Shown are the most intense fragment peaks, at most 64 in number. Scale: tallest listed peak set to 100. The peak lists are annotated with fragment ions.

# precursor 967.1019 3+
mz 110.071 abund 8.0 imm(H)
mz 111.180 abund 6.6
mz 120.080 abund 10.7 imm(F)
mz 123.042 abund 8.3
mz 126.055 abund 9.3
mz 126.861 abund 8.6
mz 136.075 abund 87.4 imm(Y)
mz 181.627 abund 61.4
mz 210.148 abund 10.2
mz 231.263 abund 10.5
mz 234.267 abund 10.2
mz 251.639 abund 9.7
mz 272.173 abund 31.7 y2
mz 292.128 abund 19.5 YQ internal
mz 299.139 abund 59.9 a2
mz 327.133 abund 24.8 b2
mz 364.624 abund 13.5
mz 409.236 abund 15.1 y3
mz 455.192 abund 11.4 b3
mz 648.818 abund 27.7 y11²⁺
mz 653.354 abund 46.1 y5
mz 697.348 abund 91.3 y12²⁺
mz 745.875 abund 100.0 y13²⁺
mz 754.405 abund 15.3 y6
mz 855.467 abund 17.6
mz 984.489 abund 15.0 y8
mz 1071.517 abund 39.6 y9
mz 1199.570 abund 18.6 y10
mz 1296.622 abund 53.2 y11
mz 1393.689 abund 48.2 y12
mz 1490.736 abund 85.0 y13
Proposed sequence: YYQAGSSEMFGSTPPPQSETTPFHPR
Estimated confidence: 0.90
Modified residues: none | Chemical formula: C129H183N33O42S | Error: -2.8 ppm | Explained intensity: 83% | Bond coverage: 12 of 25 | Observed mass: 2898.284 Da

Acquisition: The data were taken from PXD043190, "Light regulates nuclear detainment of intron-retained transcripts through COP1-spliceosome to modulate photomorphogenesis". The sample comes from Arabidopsis thaliana. Conditions of this sample: genotype: DCS3 overexpression (HA tag); treatment: immunoprecipitation bait DCS3 (HA tag). Cleaved with trypsin. Fragmentation by HCD; spectra measured on Orbitrap Fusion.